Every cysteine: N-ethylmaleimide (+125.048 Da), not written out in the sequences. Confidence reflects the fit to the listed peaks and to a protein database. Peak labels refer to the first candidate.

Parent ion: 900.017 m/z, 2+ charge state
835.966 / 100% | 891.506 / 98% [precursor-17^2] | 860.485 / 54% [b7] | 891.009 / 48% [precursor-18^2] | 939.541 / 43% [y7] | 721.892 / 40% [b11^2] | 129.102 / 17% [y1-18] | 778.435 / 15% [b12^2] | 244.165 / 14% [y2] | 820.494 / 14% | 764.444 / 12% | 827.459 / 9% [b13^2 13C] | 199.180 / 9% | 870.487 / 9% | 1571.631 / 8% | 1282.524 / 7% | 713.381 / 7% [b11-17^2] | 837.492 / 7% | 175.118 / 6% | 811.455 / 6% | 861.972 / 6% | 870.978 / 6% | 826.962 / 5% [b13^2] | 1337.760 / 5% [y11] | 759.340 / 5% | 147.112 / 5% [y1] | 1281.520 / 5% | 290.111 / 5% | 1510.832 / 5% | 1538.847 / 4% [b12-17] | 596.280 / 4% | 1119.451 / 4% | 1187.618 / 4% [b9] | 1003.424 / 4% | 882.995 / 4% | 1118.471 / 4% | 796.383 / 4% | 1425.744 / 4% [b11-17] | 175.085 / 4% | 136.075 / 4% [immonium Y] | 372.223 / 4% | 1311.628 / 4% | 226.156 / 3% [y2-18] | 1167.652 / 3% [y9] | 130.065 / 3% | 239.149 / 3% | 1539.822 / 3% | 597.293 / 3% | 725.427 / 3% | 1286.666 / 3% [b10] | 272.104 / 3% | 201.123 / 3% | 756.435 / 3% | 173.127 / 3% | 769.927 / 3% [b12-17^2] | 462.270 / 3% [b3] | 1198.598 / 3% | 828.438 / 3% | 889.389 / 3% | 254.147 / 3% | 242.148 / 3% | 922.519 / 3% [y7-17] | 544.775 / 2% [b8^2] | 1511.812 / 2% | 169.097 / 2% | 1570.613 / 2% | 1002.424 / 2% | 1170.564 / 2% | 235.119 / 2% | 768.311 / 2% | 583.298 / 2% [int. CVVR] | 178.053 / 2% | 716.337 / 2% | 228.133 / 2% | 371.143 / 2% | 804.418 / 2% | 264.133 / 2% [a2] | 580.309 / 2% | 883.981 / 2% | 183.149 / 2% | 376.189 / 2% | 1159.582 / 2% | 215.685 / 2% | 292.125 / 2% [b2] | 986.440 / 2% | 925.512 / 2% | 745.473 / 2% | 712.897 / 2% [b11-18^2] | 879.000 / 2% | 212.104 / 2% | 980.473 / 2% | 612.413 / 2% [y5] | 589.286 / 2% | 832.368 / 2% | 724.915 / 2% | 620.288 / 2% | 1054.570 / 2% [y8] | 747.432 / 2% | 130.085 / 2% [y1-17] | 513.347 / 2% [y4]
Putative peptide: QYK[Trimethyl]GIIDCVVRIPK
Posterior probability: 90%
Calculated mass: 1798.0175 Da
Share of listed intensity explained: 54%
Precursor neutral mass: 1798.019 Da

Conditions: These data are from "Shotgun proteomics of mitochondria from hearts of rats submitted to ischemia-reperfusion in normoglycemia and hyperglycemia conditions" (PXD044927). The sample was obtained from Rattus norvegicus. Recorded for this sample: material: cardiac mitochondria; treatment: ex vivo ischemia-reperfusion; medium: hyperglycemic Krebs-Henseleit buffer. Cleaved with trypsin. Spectrometer: Q Exactive HF.